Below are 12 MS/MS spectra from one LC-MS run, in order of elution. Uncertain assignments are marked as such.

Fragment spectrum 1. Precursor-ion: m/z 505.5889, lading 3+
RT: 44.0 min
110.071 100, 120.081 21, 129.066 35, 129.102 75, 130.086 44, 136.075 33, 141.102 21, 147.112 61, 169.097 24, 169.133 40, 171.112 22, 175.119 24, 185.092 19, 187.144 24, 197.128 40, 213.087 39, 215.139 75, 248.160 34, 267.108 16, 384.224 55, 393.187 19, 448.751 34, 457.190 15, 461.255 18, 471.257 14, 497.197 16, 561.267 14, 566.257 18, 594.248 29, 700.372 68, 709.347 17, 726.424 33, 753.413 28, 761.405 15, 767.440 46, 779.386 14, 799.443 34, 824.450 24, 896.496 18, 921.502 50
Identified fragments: y1 147.11, y2 248.16, y6 753.41, y7 824.45, y8 921.50, y8²⁺ 461.26, y12²⁺ 709.35, b4 457.19, b5 594.25, y1-H2O 129.10, y1-NH3 130.09, a2 171.11, a5 566.26, internal TEEH 497.20, internal PAYTQ 561.27, immonium H 110.07, immonium Y 136.08
Best hit: PTEEHPAYTQITK, 99%

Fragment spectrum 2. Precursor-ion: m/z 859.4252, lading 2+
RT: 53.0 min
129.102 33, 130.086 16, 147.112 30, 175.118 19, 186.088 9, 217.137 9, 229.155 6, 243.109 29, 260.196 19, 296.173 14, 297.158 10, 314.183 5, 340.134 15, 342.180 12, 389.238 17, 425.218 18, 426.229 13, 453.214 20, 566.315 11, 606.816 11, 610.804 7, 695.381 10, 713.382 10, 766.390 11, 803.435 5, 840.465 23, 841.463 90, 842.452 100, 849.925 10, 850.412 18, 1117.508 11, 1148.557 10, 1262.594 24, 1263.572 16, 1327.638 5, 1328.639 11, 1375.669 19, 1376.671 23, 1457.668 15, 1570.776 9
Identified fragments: y1 147.11, y2 260.20, y3 389.24, y6 803.44, y9 1148.56, y10 1262.59, y11 1375.67, y13²⁺ 766.39, b2 186.09, b3 243.11, b4 342.18, b13 1457.67, y1-H2O 129.10, y1-NH3 130.09, a4 314.18, precursor-H2O²⁺ 849.93, precursor-NH3²⁺ 850.41, y11 13C 1376.67
Best hit: ANGVLNTEDREEEIK picked at isotope +1, 99%

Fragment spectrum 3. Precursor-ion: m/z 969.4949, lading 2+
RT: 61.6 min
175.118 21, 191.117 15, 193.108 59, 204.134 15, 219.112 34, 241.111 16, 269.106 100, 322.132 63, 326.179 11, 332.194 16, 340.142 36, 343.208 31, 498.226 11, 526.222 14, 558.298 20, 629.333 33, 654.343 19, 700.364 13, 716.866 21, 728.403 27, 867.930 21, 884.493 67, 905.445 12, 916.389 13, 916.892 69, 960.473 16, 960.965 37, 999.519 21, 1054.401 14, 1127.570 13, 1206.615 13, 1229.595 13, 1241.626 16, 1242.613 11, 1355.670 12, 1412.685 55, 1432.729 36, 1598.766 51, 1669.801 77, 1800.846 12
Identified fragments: y2 204.13, y7 700.36, y13 1432.73, y13²⁺ 716.87, b2 219.11, b3 332.19, b16²⁺ 867.93, a2 191.12
Best hit: AFLSSPEHVNRPINGN[Deamidated]GK, 55%; else AFLSSPEHVNRPIN[Deamidated]GNGK, 20%

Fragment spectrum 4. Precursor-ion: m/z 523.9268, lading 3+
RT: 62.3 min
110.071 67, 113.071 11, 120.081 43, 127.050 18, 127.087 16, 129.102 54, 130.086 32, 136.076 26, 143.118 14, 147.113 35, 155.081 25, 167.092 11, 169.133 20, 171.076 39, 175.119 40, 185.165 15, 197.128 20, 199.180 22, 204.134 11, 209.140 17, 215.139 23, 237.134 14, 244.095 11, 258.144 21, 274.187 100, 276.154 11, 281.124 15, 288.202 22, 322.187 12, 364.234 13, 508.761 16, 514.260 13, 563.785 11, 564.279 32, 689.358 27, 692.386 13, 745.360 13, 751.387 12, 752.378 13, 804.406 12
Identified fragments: y1 147.11, y5 745.36, y8²⁺ 508.76, y1-H2O 129.10, y1-NH3 130.09, y2-NH3 258.14, y9-H2O²⁺ 563.79, y9-NH3²⁺ 564.28, immonium H 110.07, immonium F 120.08
Best hit: GDGPVQGTIH[Carbamidomethyl]FEQK, 35%

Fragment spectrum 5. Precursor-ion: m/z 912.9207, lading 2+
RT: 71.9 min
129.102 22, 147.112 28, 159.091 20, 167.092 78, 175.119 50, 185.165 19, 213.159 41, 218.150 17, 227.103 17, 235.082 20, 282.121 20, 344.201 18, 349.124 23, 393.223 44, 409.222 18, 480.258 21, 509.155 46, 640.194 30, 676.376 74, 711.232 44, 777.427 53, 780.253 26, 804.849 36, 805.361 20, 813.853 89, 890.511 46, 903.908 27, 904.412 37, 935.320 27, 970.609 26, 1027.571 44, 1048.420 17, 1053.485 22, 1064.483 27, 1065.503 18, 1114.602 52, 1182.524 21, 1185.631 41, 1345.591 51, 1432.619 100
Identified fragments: y1 175.12, y3 409.22, y6 676.38, y7 777.43, y8 890.51, y9 1027.57, y10 1114.60, y11 1185.63, b2 235.08, b3 349.12, b4 509.16, b5 640.19, b6 711.23, b8 935.32, b9 1048.42, b7-H2O 780.25, precursor-H2O²⁺ 903.91, precursor-NH3²⁺ 904.41
Best hit: HN[Ammonia-loss]NC[Carbamidomethyl]MASHLTPAVYAR, 60%; else HNN[Ammonia-loss]C[Carbamidomethyl]MASHLTPAVYAR, 15%

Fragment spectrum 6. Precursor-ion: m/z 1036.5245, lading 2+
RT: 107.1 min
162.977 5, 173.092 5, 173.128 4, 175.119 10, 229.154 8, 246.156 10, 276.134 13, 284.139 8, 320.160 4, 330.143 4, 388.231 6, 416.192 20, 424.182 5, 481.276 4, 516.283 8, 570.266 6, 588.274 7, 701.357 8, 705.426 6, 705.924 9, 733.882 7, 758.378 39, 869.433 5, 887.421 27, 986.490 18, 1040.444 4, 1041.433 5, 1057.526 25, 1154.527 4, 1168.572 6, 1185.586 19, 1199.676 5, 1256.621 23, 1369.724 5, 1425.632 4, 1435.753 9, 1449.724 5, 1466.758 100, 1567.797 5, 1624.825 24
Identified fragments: y1 175.12, y3 388.23, y6 701.36, y7 758.38, y8 887.42, y9 986.49, y10 1057.53, y11 1185.59, y12 1256.62, y14 1466.76, y14²⁺ 733.88, y15 1567.80, y16 1624.83, b2 173.09, b3 320.16, y14-NH3 1449.72, b6-H2O 588.27, internal FQ 276.13, internal PLAQA 481.28
Best hit: TAFQGTPLAQAVEGPSENVR, 99%

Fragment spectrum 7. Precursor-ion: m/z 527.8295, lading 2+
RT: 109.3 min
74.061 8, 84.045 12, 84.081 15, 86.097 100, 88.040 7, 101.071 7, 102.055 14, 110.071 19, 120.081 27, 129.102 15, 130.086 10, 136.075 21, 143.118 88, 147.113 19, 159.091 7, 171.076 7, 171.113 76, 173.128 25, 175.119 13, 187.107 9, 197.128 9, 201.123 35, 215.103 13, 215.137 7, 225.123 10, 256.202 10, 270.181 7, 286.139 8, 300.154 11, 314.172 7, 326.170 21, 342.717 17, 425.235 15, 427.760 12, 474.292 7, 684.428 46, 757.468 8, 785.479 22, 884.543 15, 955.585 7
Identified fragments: y1 147.11, y4 474.29, y6 684.43, y6²⁺ 342.72, y7 785.48, y8 884.54, y9 955.59, b2 171.11, b3 270.18, y1-H2O 129.10, y1-NH3 130.09, a2 143.12, internal VT-CO 173.13, internal DV-CO 187.11, internal VT 201.12, internal DV 215.10, internal PLD 326.17, immonium T 74.06, immonium K-NH3 84.08, immonium L/I 86.10, immonium D 88.04
Best hit: VAVTPLDVLK, 99%

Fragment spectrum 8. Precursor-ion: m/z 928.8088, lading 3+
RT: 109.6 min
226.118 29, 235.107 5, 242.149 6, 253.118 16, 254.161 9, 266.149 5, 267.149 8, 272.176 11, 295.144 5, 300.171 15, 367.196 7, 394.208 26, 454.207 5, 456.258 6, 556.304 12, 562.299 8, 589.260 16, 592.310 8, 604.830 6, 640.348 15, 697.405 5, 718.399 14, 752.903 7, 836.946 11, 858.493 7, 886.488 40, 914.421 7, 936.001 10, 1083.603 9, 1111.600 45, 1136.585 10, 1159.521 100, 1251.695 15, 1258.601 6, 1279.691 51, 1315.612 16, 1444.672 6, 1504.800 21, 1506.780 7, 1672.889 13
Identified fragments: y2 253.12, y9 914.42, b2 254.16, b7 718.40, b9 886.49, b11 1111.60, b11²⁺ 556.30, b12²⁺ 604.83, b13 1279.69, b13²⁺ 640.35, b15 1504.80, b15²⁺ 752.90, b17 1672.89, b17²⁺ 836.95, b19²⁺ 936.00, y2-H2O 235.11, a9 858.49, a11 1083.60, a13 1251.70, internal PQ 226.12, internal PPA 266.15, internal FF-CO 267.15, internal FF 295.14, internal PAPT 367.20, internal PPAQ 394.21, internal PPPAQA 562.30, internal PQPAPT 592.31
Best hit: RPPPAQAPAPQPAPQPAPTPSVGSSFFS, 90%

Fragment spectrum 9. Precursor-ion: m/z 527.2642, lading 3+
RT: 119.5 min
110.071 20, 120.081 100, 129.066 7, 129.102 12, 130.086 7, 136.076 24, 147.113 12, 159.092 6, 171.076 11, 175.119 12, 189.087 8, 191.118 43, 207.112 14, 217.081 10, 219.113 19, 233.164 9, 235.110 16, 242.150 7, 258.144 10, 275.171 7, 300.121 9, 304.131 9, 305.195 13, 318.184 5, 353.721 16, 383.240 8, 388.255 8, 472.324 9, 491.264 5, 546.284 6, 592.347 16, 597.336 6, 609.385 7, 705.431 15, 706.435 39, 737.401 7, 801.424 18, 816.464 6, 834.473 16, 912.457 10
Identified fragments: y1 147.11, y3 383.24, y5 597.34, y7 801.42, b2 217.08, y1-H2O 129.10, y1-NH3 130.09, y8-NH3 912.46, a2 189.09, immonium H 110.07, immonium F 120.08
Best hit: TN[Deamidated]SSFIQGFVDHVK, 65%

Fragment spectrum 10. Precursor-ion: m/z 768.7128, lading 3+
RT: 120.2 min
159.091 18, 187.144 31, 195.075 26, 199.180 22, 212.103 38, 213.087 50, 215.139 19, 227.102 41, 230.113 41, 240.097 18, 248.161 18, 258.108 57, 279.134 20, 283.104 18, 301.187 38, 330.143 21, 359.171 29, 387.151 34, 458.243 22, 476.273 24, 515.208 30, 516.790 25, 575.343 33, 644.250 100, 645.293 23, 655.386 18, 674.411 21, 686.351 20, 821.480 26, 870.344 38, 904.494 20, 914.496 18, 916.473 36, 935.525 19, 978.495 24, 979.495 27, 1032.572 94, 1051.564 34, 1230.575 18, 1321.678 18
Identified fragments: y2 248.16, y4 476.27, y5 575.34, y6 674.41, y7 821.48, y8 935.53, y9 1032.57, y9²⁺ 516.79, y12 1321.68, b2 258.11, b3 387.15, b4 515.21, b5 644.25, b7 870.34, b2-H2O 240.10, a2 230.11, internal LT-CO 187.14, internal PN 212.10, internal LT 215.14, internal EP 227.10, internal PNF 359.17, internal PNFV 458.24, internal PNFVVE 686.35
Best hit: [Carbamidomethyl]-AEEQEPELTSTPNFVVEVTK, 75%

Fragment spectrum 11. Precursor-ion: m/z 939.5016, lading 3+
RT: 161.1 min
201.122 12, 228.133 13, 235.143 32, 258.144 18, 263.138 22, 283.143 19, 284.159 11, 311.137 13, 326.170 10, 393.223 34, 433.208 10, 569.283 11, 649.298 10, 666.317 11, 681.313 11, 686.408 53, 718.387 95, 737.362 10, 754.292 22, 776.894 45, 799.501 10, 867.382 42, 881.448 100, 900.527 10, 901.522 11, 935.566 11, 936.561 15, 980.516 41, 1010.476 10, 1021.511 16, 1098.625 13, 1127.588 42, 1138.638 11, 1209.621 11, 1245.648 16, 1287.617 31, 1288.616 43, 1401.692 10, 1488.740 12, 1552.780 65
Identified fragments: y6 686.41, y7 799.50, y8 936.56, y13 1552.78, y13²⁺ 776.89, b2 263.14, b4-H2O 433.21, a2 235.14, internal LSG 258.14
Best hit: YVTSLSELSGLIPMDC[Carbamidomethyl]IHIPESIIK picked at isotope +1, 60%

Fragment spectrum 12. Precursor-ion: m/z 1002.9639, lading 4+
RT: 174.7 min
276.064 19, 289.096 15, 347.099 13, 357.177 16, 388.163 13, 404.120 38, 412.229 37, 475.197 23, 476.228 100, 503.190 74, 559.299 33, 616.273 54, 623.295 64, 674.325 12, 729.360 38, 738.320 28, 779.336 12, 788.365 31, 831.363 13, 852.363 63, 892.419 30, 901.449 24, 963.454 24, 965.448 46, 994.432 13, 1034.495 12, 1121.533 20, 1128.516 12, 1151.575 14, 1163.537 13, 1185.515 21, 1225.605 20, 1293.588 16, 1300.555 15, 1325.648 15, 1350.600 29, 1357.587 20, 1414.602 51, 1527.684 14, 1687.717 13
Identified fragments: y4 476.23, y5 623.30, y6 738.32, y7 852.36, y8 965.45, y9 1128.52, y11 1300.56, y12 1357.59, y13 1414.60, y14 1527.68, y15 1687.72, b2 276.06, b3 347.10, b4 404.12, b5 503.19, b6 616.27, b7 729.36, b8 892.42, b9 963.45, b10 1034.50, b11 1163.54, y4-CH4SO 412.23, y5-CH4SO 559.30, y6-CH4SO 674.33, y7-CH4SO 788.37, y8-CH4SO 901.45, y10-CH4SO 1121.53, y12-CH4SO 1293.59, y13-CH4SO 1350.60, a5 475.20, internal QC[Carbamidomethyl] 289.10, internal ALDG 357.18, internal C[Carbamidomethyl]AGV 388.16
Best hit: DC[Carbamidomethyl]AGVILYAAEC[Carbamidomethyl]ATQVALDGIQC[Carbamidomethyl]LGGN[Deamidated]GYINDFPM[Oxidation]GR picked at isotope +2, 90%

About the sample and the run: The sample comes from Mus musculus. Digestion enzyme: trypsin. Data were collected with HCD fragmentation on Q Exactive Plus.